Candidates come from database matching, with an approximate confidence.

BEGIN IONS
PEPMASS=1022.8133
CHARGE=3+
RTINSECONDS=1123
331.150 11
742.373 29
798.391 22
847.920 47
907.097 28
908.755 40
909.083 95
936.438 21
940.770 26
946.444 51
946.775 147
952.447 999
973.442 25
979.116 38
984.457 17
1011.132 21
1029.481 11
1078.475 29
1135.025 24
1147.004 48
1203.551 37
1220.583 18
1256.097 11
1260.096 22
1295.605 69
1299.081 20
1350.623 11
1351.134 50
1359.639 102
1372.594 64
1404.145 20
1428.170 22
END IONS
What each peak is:
ion	m/z
y7	798.391
y9	984.457
y12	1372.594
y19++	1078.475
y20++	1147.004
y21++	1203.551
y22++	1260.096
y23++	1295.605
y24++	1359.639
y25++	1428.170
y25+++	952.447
b15++	847.920
b20++	1135.025
b25++	1404.145
y24-H2O++	1350.623
y24-NH3++	1351.134
b3-H2O	331.150
Candidate: NPHQALLHTANRPEDEC[Carbamidomethyl]VGEGLAC[Carbamidomethyl]HQL (90%)
Chemical formula: C127H200N42O43S2
Precursor error: -0.5 ppm
Explained intensity: 73%
Protein match: Receptor tyrosine-protein kinase erbB-2 (ERBB2, P04626)
Protein's organism: Homo sapiens
Measured neutral mass: 3065.418 Da
Termini: one end was not made by the enzyme

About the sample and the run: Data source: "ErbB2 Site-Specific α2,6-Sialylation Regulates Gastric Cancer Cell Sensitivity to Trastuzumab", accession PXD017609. Sample from Homo sapiens. Recorded for this sample: material: ErbB2 immunoprecipitate, gel band. The sample was digested using trypsin. MS/MS on Orbitrap Fusion, fragmentation by CID.